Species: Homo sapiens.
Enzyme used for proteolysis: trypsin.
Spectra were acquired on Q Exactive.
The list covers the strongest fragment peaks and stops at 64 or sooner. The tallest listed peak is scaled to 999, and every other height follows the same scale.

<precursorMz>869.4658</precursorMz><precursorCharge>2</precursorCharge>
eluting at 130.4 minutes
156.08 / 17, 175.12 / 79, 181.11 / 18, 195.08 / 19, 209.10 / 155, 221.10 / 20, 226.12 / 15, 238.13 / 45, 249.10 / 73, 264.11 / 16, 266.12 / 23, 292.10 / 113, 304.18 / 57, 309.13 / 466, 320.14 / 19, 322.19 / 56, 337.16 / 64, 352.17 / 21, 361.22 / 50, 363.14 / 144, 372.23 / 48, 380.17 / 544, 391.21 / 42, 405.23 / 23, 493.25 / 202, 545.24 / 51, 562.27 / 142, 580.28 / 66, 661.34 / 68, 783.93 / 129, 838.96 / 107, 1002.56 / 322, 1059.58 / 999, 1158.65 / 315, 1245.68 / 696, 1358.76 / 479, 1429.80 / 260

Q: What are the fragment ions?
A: 175.12 y1 | 181.11 int. HA-28 | 209.10 int. HA | 226.12 int. PQ | 292.10 b2-17 | 309.13 b2 | 322.19 int. HAL | 352.17 a3 | 361.22 y3 | 363.14 b3-17 | 380.17 b3 | 493.25 b4 | 562.27 b5-18 | 580.28 b5 | 661.34 b6-18 | 783.93 y15^2+ | 1002.56 y9 | 1059.58 y10 | 1158.65 y11 | 1245.68 y12 | 1358.76 y13 | 1429.80 y14

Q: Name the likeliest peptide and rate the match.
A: (carb)-QHALSVGPQTTTLSVR [highly likely]

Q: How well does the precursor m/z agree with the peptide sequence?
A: We calculate m/z 869.4657, so the error is +0.1 ppm.

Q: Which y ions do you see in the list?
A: y1, y3, y9, y10, y11, y12, y13, y14 and y15.

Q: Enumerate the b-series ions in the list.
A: b2, b3, b4 and b5.